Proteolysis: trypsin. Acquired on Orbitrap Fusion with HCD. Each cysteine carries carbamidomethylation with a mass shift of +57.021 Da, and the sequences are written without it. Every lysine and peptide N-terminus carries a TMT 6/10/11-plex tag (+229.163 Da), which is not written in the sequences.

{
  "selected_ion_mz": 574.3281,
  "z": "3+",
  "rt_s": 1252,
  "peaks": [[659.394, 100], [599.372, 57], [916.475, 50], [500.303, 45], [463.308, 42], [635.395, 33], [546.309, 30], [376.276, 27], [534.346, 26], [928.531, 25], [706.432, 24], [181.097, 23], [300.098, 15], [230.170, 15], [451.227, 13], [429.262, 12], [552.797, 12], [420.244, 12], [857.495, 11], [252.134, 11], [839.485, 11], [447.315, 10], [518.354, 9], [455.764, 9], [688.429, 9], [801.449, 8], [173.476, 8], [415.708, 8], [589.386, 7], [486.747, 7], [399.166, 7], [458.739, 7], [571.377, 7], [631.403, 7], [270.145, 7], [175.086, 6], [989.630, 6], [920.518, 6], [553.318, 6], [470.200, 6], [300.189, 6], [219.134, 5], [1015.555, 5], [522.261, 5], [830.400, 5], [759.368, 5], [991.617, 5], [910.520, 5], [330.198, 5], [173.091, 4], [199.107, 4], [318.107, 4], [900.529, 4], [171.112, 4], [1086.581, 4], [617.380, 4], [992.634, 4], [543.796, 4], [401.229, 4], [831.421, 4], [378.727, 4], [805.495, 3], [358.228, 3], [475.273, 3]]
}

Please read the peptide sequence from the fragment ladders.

Charge 3+ and m/z 574.3281 put the neutral mass of the precursor at 1719.962 Da.

y ions read from the C-terminal end; the starting point is water plus a proton (19.018):
y1 376.276: +357.258 = K(+229.16)
y2 463.308: +87.032 = S
y3 534.346: +71.038 = A
y4 635.395: +101.049 = T
y5 706.432: +71.037 = A
y6 805.495: +99.063 = V
y7 920.518: +115.023 = D
Subtract the last y ion from the whole peptide (MH+): 800.45 = an open gap

Take a proton (1.007) as the start and read the b series from the N-terminus:
b1 358.228: +357.221 = Q with the terminal +229.16
b2 429.262: +71.034 = A
b3 500.303: +71.041 = A
b4 599.372: +99.069 = V
b? 801.449: +202.077 = perhaps A + M, or D + S, or T + T (order unknown)
b? 916.475: +115.026 = D
b? 1015.555: +99.080 = V
b? 1086.581: +71.026 = A

These steps get as far as QAAV<gap 202.077>DVATASK, leaving the gaps open.

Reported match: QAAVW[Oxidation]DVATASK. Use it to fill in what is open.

202.077 = W[Oxidation] (calculated 202.074)
The peptide's calculated mass is 1719.956 Da.

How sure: good
What each peak is: {"internal AV": 171.112, "internal AT": 173.091, "cleaved tag": 230.170, "internal W[Oxidation]D": 318.107, "b1": 358.228, "y1": 376.276, "b2": 429.262, "y2": 463.308, "b3": 500.303, "y3": 534.346, "y8-H2O^2": 552.797, "a4": 571.377, "b4": 599.372, "y4-H2O": 617.380, "y4": 635.395, "y5-H2O": 688.429, "y5": 706.432, "b5": 801.449, "y6": 805.495, "b6": 916.475, "y7": 920.518, "b7": 1015.555, "b8": 1086.581}